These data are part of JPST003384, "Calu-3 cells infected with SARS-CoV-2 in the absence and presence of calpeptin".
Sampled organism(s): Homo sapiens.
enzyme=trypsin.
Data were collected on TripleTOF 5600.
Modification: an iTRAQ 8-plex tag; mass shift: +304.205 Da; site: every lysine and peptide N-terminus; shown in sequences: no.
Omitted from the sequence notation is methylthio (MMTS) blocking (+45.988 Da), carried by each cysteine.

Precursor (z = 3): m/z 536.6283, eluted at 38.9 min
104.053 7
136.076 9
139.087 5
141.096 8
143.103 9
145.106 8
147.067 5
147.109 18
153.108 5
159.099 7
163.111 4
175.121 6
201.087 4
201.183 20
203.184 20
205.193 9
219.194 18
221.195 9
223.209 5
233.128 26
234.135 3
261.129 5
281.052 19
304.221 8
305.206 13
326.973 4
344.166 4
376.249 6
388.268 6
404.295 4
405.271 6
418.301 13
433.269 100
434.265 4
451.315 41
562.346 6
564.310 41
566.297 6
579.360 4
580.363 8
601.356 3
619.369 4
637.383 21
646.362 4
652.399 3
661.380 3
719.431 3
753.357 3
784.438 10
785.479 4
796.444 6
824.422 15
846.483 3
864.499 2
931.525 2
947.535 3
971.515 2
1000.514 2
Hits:
* QMPYFGEK (0.99)
Modified residues: only the fixed ones | Chemical formula: C60[13C]14H114N16[15N]2O19S | Precursor mass error: -0.5 ppm | Backbone bonds with an ion: 6 of 7 | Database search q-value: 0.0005 | Protein match: Unconventional myosin-Ie (MYO1E, Q12965) | Organism: Homo sapiens
Assigned peaks:
104.053 Imm-M
136.076 Imm-Y
405.271 a1+
433.269 b1+
451.315 y1+
562.346 y2-H2O+
564.310 b2+
580.363 y2+
619.369 y3-H2O+
637.383 y3+
784.438 y4+
824.422 b4+
971.515 b5+